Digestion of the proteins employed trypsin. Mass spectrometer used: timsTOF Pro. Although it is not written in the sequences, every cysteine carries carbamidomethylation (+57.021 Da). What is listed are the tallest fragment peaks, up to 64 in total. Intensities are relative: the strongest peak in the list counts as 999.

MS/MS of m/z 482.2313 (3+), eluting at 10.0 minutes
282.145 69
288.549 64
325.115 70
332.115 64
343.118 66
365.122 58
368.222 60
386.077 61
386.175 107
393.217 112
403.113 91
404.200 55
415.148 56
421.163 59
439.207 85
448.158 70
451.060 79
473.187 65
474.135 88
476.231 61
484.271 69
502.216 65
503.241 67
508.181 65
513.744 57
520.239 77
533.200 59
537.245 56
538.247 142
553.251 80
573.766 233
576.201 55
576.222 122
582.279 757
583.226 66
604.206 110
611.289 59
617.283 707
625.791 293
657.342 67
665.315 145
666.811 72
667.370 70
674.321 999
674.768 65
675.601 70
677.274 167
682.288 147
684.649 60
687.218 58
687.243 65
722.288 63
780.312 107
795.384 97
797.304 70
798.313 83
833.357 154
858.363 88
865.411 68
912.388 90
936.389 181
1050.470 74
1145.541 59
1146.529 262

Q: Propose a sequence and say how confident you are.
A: PPSPIRDECFAR
Posterior probability: 99%

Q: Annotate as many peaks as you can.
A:
b3	282.145
y3	393.217
prec-18^3+	476.231
int(ECFA)	508.181
y4	553.251
y9-17^2+	573.766
y9^2+	582.279
y10-17^2+	617.283
y10^2+	625.791
y11-18^2+	665.315
y11^2+	674.321
y5	682.288
y6	797.304
y7-17	936.389
y9-18	1145.541
y9-17	1146.529

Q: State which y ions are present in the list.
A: y3, y4, y5, y6, y9, y10 and y11.

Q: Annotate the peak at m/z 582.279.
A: Assignment for m/z 582.279: y9^2+, i.e. the last 9 residues (PIRDECFAR), charge 2+.